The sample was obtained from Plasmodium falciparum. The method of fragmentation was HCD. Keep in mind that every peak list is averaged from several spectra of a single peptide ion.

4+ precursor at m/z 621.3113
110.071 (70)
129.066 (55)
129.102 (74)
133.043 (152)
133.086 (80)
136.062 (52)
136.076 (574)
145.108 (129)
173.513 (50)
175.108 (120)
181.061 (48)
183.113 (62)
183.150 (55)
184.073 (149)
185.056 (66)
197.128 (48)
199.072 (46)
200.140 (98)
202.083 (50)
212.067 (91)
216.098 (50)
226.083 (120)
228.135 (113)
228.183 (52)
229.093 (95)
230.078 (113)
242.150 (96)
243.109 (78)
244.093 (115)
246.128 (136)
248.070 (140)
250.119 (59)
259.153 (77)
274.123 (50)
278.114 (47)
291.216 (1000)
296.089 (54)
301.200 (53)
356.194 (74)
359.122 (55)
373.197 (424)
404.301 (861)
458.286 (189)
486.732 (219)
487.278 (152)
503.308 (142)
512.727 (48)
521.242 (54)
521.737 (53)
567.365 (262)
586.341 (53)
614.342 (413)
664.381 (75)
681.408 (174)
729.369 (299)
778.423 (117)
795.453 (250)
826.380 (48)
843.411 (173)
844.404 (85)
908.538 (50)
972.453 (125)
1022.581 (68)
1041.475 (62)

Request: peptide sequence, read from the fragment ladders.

In neutral form, the 4+ precursor at m/z 621.3113 has a mass of 2481.216 Da.

y-ion series, C-terminus onward, starting at 19.018 (water plus a proton):
y1 291.216: +272.198 = K(+144.10)
y2 404.301: +113.085 = L/I
y3 567.365: +163.064 = Y
y4 681.408: +114.043 = N
y5 795.453: +114.045 = N
y6 908.538: +113.085 = L/I
y7 1022.581: +114.043 = N
Going from the last y ion to the whole peptide (MH+): 1459.64 = an unassigned stretch

b series, read from the N-terminus, beginning at a proton (1.007):
b1 259.153: +258.146 = N with the terminal +144.10
b2 373.197: +114.044 = N
b4 614.342: +241.145 = a gap consistent with L/I + Q
b5 729.369: +115.027 = D
b6 843.411: +114.042 = N
b7 972.453: +129.042 = E

b 972.453 plus y 1022.581 differs from the neutral mass plus two protons by 488.20 = an unassigned stretch

What the steps support is (itraq4)-NN{241.145}DNE{488.20}NLNNYLK(itraq4); they leave the rest open. I and L are not distinguished.

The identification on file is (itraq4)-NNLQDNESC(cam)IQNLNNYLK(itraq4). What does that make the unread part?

241.145 Da is LQ, whose residues add up to 241.143.
488.20 Da is SC(cam)IQ, whose residues add up to 488.205.
The whole peptide comes to 2481.216 Da, against 2481.216 measured.

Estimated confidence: very high, 99%
Peak identities: 133.043 Imm-C(cam) | 136.076 Imm-Y | 145.108 cleaved tag | 200.140 int(NL-CO) | 202.083 int(DN-CO) | 216.098 int(QD-CO) | 228.135 int(NL) | 229.093 int(NN) | 230.078 int(DN) | 242.150 int(LQ) | 243.109 int(QN) | 244.093 int(QD) | 246.128 int(C(cam)I-CO) | 248.070 int(SC(cam)) | 250.119 int(NY-CO) | 259.153 b1 | 274.123 int(C(cam)I) | 278.114 int(NY) | 291.216 y1 | 356.194 int(NLQ) | 359.122 int(DNE) | 373.197 b2 | 404.301 y2 | 458.286 a3 | 567.365 y3 | 586.341 a4 | 614.342 b4 | 664.381 y4-NH3 | 681.408 y4 | 729.369 b5 | 778.423 y5-NH3 | 795.453 y5 | 826.380 b6-NH3 | 843.411 b6 | 844.404 b6 iso1 | 908.538 y6 | 972.453 b7 | 1022.581 y7 | 1041.475 b8-H2O